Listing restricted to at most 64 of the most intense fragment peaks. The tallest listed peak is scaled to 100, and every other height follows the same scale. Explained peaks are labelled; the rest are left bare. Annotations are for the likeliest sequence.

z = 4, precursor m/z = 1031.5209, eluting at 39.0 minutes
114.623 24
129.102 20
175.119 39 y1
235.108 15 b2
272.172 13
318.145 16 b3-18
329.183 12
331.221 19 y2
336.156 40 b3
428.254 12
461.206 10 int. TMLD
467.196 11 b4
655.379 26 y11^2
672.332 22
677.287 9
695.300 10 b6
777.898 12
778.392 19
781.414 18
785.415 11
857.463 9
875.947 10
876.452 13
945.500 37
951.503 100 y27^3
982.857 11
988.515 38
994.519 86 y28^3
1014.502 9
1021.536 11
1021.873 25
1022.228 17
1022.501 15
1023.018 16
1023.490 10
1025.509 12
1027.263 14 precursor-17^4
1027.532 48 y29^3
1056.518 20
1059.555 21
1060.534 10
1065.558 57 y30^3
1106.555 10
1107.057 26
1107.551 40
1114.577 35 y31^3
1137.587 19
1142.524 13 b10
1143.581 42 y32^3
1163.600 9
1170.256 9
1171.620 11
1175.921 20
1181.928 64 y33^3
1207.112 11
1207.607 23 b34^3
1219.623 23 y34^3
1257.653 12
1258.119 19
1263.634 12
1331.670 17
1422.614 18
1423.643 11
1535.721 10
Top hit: YATMLDSFNVEPSVLDAAYAAQRGGADSITLHVRGDRR
How sure: 90%
Theoretical neutral mass: 4122.0341 Da
Mass error: +4.9 ppm
Share of listed intensity explained: 49%
Backbone bonds with an ion: 14 of 37
Source protein: Pyridoxine 5'-phosphate synthase (pdxJ, B2URE7)
Position in protein: 18-55

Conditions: The sample originates from Akkermansia muciniphila ATCC BAA-835. Sample details: strain: MucT (ATCC BAA-835); material: cells; medium: basal medium; treatment: vehicle control; time: 21 h. Digestion was done with trypsin. Spectra from Orbitrap Exploris 480, fragmentation method HCD.